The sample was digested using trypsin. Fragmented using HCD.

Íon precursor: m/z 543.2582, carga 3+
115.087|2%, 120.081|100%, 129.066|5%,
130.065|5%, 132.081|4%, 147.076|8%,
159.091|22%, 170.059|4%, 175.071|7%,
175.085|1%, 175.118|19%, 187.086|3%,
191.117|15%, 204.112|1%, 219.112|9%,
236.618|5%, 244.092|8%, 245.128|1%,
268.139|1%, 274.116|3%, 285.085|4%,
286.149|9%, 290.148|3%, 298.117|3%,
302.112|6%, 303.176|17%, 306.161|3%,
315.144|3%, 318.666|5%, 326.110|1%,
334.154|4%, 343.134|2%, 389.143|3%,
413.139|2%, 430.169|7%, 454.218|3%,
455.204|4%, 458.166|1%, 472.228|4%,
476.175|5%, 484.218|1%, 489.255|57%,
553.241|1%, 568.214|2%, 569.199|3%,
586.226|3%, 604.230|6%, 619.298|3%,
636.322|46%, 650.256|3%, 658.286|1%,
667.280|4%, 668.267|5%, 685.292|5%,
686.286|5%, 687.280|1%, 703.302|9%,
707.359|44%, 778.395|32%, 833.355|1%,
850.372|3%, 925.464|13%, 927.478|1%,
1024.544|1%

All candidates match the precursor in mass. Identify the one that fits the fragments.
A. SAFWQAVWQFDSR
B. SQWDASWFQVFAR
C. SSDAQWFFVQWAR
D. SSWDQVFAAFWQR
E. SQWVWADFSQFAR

D. Matched ions (b and y): 1 for A, 1 for B, 2 for C, 14 for D and 1 for E.

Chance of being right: 0.99
Peak identities: 120.081 immonium F | 147.076 a2 | 159.091 immonium W | 175.071 b2 | 175.118 y1 | 191.117 FA-CO internal | 219.112 FA internal | 236.618 y3-NH3++ | 244.092 DQ internal | 245.128 y3++ | 274.116 SW internal | 286.149 y2-NH3 | 290.148 FAA internal | 302.112 WD internal | 303.176 y2 | 306.161 FW-CO internal | 315.144 WQ internal | 318.666 y4++ | 334.154 FW internal | 389.143 SWD internal | 430.169 WDQ internal | 458.166 b4-H2O | 472.228 y3-NH3 | 476.175 b4 | 489.255 y3 | 586.226 b5-H2O | 604.230 b5 | 619.298 y4-NH3 | 636.322 y4 | 685.292 b6-H2O | 703.302 b6 | 707.359 y5 | 778.395 y6 | 850.372 b7 | 925.464 y7